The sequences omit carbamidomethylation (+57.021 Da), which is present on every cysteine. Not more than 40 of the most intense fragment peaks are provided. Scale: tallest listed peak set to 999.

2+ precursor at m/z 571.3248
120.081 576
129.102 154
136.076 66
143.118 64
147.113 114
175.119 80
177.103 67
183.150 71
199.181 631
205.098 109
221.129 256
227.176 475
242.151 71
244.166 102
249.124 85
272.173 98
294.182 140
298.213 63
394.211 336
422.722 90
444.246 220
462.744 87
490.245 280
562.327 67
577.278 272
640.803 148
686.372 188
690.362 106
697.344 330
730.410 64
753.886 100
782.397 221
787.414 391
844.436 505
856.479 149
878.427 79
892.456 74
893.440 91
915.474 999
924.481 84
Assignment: LLAGPLSPMSR (confidence 99%)
Mods: none | Calculated monoisotopic mass: 1140.6325 Da | Backbone bonds with an ion: 7 of 10 | Measured neutral mass: 1140.635 Da | Order not fixed by the main ion series: P8-S10
Explained peaks:
915.474  y9
199.181  a2
844.436  y8
227.176  b2
787.414  y7
394.211  y7²⁺
490.245  y4
577.278  y5
690.362  y6
422.722  y8²⁺
175.119  y1
242.151  int(LAG)
298.213  b3

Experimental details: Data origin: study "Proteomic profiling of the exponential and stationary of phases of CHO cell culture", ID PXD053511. In terms of species, the sample is from Cricetulus griseus. Experimental condition: strain: CHO-K1GS (non-antibody producing); material: cell pellet; medium: CD FortiCHO with 4 mM L-glutamine; treatment: cycloheximide before harvest; dose: 100 µg/ml for 5 min; time: 96 h (exponential phase). Cleavage enzyme: trypsin. Instrument: Orbitrap Eclipse; fragmentation: HCD.